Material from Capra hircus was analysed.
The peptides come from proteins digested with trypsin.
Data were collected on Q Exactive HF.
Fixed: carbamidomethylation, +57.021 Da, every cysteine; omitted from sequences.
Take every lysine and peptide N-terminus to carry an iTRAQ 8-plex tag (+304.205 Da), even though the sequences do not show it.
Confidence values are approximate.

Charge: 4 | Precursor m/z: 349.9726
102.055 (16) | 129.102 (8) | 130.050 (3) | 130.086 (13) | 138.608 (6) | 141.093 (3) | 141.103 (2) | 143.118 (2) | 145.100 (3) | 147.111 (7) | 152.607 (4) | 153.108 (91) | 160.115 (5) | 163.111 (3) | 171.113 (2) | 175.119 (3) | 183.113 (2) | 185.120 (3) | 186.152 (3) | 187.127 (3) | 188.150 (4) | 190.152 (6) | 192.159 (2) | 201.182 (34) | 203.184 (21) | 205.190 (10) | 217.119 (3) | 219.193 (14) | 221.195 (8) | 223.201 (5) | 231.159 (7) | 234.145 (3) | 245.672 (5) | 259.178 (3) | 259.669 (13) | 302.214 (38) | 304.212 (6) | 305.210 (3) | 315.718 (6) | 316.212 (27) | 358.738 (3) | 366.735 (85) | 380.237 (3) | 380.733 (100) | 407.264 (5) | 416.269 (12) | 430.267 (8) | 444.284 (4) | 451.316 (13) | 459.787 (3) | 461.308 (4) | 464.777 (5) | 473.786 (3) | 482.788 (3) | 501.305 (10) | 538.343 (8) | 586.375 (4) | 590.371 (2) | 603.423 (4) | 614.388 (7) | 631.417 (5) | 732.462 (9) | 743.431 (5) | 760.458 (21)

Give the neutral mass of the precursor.
The calculation (m/z − 1.00728) × 4 returns 1395.861 Da.

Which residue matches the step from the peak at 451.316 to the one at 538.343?
Between the peaks lies a gap of 87.027, matching serine (S), for which the residue mass is 87.032.

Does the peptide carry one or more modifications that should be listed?
None.

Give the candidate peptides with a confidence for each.
RGLEVSK
Posterior probability: 99%

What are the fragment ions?
102.055: E immonium, 231.159: b1^2+, 259.669: b2^2+, 305.210: cleaved tag, 316.212: b3^2+, 380.733: b4^2+, 430.267: b5^2+, 451.316: y1, 461.308: b1, 464.777: b6-18^2+, 473.786: b6^2+, 501.305: b2-17, 538.343: y2, 603.423: a3, 614.388: b3-17, 631.417: b3, 732.462: a4, 743.431: b4-17, 760.458: b4

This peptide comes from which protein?
Coronin (CORO1B, A0A452F0Q2), residues 324 to 330 (not unique: other genes encoding it, 1).

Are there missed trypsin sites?
Yes, 1; the enzyme did not cut after R1.